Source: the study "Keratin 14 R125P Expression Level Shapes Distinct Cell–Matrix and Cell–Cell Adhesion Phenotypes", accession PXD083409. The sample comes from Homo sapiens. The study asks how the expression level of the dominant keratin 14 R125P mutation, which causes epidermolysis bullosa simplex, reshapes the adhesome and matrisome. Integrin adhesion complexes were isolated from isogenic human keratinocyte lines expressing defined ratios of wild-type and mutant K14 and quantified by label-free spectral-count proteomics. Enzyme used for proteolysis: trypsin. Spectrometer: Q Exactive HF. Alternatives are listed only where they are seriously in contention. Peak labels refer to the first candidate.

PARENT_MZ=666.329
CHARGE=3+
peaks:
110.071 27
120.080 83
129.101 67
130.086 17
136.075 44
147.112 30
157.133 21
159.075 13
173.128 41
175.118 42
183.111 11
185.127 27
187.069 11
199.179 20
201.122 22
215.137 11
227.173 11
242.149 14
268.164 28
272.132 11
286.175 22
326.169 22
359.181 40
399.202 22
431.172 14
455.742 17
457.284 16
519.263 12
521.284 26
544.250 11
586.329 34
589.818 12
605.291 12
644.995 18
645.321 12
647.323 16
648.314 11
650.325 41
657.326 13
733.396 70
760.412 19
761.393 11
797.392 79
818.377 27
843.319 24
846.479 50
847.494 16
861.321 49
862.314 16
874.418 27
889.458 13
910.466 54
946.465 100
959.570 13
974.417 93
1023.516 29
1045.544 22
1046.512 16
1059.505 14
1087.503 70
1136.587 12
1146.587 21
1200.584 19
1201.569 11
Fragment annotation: 147.112: y1 +K | 521.284: y4 +AM(ox)R | 650.325: y5 +E | 797.392: y6 +F | 399.202: y6 2+ | 910.466: y7 +L | 455.742: y7 2+ | 272.132: b2 +DR | 431.172: b7 2+ | 974.417: b8 +L | 1087.503: b9 +L | 544.250: b9 2+ | 1200.584: b10 +L | 129.101: y1-H2O | 130.086: y1-NH3 | 457.284: y4-CH4SO | 586.329: y5-CH4SO | 733.396: y6-CH4SO | 846.479: y7-CH4SO | 843.319: b7-H2O | 1136.587: b10-CH4SO | 1059.505: a9 | 644.995: precursor-CH4SO 3+ | 120.080: imm. F
Peptide: DRPM(ox)EESLLLFEAM(ox)RK (99%)
Theoretical neutral mass: 1995.9758 Da
Share of listed intensity explained: 50%
Cleavages seen: 8 of 15
From protein: Glutamine--tRNA ligase (QARS1, P47897)
Organism: Homo sapiens
Precursor neutral mass: 1995.965 Da
Order not fixed by the main ion series: D1-R2, P3-S7, A13-R15